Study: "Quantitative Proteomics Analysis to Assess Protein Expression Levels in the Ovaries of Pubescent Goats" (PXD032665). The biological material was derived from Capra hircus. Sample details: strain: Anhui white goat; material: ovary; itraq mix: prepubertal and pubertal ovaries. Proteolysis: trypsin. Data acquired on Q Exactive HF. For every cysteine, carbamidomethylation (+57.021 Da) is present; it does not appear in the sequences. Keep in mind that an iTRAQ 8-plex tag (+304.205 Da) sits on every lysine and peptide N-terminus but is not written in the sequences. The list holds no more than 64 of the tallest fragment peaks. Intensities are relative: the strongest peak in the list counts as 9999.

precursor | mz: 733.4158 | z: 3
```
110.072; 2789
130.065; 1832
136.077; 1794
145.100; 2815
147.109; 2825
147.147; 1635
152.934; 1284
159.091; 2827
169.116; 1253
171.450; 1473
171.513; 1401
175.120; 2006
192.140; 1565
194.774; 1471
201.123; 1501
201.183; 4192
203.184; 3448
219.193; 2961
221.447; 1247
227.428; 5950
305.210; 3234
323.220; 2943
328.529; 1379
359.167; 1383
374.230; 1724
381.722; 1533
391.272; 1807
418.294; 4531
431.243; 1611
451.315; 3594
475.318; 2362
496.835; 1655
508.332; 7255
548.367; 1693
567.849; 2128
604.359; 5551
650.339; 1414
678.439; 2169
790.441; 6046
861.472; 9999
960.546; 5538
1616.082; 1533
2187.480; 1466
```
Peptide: LGEWAVVTGSTDGIGK (almost certain)
Calculated mass: 2197.2204 Da
Explained intensity: 46%
Backbone bonds with an ion: 9 of 15
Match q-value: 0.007
Neutral mass: 2197.226 Da
Residues the ladder does not order: V7-D12, G13-I14
Peak labels: {"451.315": "y1", "508.332": "y2", "678.439": "y4", "418.294": "b1", "475.318": "b2", "604.359": "b3", "790.441": "b4", "861.472": "b5", "960.546": "b6", "201.123": "int(VT)", "159.091": "imm W", "305.210": "intact tag"}